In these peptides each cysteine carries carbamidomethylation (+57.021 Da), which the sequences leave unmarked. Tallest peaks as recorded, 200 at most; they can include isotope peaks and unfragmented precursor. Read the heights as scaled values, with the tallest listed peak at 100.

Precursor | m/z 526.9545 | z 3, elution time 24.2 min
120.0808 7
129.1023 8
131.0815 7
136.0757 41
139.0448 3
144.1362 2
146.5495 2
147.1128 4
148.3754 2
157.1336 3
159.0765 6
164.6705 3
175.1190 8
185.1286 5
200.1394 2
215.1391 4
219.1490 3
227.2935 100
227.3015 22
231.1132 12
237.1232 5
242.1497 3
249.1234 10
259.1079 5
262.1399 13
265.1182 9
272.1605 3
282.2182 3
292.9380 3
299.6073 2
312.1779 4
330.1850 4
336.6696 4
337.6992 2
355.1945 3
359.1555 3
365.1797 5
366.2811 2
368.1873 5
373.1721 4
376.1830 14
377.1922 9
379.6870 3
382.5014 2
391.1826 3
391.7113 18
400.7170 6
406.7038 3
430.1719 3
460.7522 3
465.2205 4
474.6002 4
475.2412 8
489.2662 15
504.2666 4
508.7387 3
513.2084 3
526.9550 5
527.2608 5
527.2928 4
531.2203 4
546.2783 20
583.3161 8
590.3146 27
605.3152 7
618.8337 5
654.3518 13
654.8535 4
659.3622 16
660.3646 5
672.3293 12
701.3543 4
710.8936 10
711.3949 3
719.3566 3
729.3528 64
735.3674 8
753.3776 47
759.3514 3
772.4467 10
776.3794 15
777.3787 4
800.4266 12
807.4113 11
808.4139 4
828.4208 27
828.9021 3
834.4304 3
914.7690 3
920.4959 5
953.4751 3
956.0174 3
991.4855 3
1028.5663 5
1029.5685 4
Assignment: SAIAAHNAALLAYHR - 99%
Molecular formula: C70H111N23O19 | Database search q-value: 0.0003 | Species: Homo sapiens | Observed mass: 1577.842 Da | Order not shown by the fragments: S1-A2, N7-A9
Explained peaks:
* 131.0815 = a2
* 136.0757 = imm Y
* 159.0765 = b2
* 175.1190 = y1
* 272.1605 = b3
* 312.1779 = y2
* 330.1850 = y5²⁺
* 460.7522 = b10²⁺
* 475.2412 = y3
* 526.9550 = precursor³⁺
* 527.2928 = precursor³⁺ 13C
* 546.2783 = y4
* 583.3161 = y10²⁺
* 618.8337 = y11²⁺
* 654.3518 = y12²⁺
* 654.8535 = y12²⁺ 13C
* 659.3622 = y5
* 660.3646 = y5 13C
* 710.8936 = y13²⁺
* 711.3949 = y13²⁺ 13C
* 772.4467 = y6
* 807.4113 = b9
* 808.4139 = b9 13C
* 920.4959 = b10
* 1028.5663 = y9
* 1029.5685 = y9 13C

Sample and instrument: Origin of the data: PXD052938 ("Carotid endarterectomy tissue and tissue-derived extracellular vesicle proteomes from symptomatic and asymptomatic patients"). The sample analysed here came from Homo sapiens. Enzyme used for proteolysis: trypsin. Instrument and fragmentation method: Orbitrap Exploris 480, HCD.